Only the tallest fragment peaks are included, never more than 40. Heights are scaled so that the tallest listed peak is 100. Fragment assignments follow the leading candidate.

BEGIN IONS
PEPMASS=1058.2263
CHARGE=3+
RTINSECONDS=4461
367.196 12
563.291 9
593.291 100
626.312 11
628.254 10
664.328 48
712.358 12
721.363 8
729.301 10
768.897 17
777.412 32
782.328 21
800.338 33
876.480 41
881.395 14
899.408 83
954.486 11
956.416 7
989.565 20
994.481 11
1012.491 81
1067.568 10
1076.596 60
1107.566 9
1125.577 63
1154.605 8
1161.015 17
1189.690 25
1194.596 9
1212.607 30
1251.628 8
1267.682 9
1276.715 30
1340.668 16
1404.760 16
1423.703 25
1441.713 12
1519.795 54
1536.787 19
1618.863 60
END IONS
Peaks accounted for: 367.196 y2 +YK(+57.02), 593.291 y4 +PE, 664.328 y5 +A, 777.412 y6 +L, 876.480 y7 +V, 989.565 y8 +I, 1076.596 y9 +S, 1189.690 y10 +I, 1276.715 y11 +S, 1404.760 y12 +Q, 1519.795 y13 +D, 1618.863 y14 +V, 628.254 b6, 729.301 b7 +T, 800.338 b8 +A, 899.408 b9 +V, 1012.491 b10 +L, 1125.577 b11 +L, 1212.607 b12 +S, 1340.668 b14 +GA, 1441.713 b15 +T, 782.328 b8-H2O, 881.395 b9-H2O, 994.481 b10-H2O, 1107.566 b11-H2O, 1194.596 b12-H2O, 1251.628 b13-H2O, 1423.703 b15-H2O, 1536.787 b16-H2O
Peptide call: DPQSAETAVLLSGATIVDQSISIVLAPEYK(+57.02) (toss-up); alternatively DPQSAETAVLLSGATIVDQSISIVLAPE(+57.02)YK (long shot)
Too few site-determining ions to place the modification firmly.
Precursor neutral mass: 3171.657 Da

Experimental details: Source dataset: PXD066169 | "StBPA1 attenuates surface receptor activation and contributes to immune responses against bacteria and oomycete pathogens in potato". The sample originates from Solanum tuberosum. GST-StBPA incubated with MBP-StBAK1 kinase domain (30°C, 40 min); FASP digestion with DTT/IAM and trypsin; nanoAcquity nanoLC on a C18 column with a 65 min gradient; Q Exactive, data-dependent top-10 MS/MS. The sample: material: recombinant protein (GST-StBPA) in vitro kinase reaction; treatment: MBP-StBAK1 kinase domain. Peptides were generated by digestion with trypsin. The experiment used Q Exactive as its mass spectrometer.